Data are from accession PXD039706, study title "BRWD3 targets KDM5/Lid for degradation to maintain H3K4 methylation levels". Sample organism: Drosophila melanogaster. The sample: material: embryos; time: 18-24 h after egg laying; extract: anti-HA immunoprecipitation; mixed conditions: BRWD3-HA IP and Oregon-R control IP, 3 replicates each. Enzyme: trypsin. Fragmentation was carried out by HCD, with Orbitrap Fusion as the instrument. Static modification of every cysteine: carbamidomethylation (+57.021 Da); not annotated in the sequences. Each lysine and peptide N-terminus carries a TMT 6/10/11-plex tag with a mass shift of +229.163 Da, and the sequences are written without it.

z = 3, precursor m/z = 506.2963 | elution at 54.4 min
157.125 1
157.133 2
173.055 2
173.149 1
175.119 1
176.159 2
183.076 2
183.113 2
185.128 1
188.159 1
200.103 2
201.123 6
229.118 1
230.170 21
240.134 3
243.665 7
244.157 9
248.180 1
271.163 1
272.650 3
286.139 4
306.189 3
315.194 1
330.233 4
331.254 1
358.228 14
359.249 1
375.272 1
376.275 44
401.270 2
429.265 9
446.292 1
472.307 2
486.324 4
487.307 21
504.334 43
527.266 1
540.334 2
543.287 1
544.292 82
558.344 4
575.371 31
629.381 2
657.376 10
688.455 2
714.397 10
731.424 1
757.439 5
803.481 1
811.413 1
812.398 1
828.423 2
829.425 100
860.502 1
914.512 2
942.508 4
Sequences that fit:
* QADIGDLAQK (confidence 99%)
Modified residues: only the fixed ones | Calculated mass: 1515.8663 Da | Bonds covered: 9 of 9 | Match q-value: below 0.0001 | Observed mass: 1515.867 Da | Order not fixed by the main ion series: none
What each peak is: b6 = 829.425, b3 = 544.292, y1 = 376.275, y2 = 504.334, y3 = 575.371, tag ion = 230.170, b1 = 358.228, b4 = 657.376, b5 = 714.397, b2 = 429.265, y2-NH3++ = 244.157, internal DI-CO = 201.123, a1 = 330.233, b7 = 942.508, y2-H2O = 486.324, internal DIG = 286.139, y3-NH3 = 558.344, internal LA-CO = 157.133, y4 = 688.455, internal AQ = 200.103, internal GD = 173.055, a2 = 401.270, a4 = 629.381, a7 = 914.512, internal DI = 229.118, b6-H2O = 811.413, b6-NH3 = 812.398, b3-NH3 = 527.266, internal LA = 185.128, y1-NH3 = 359.249, y6 = 860.502, y5 = 803.481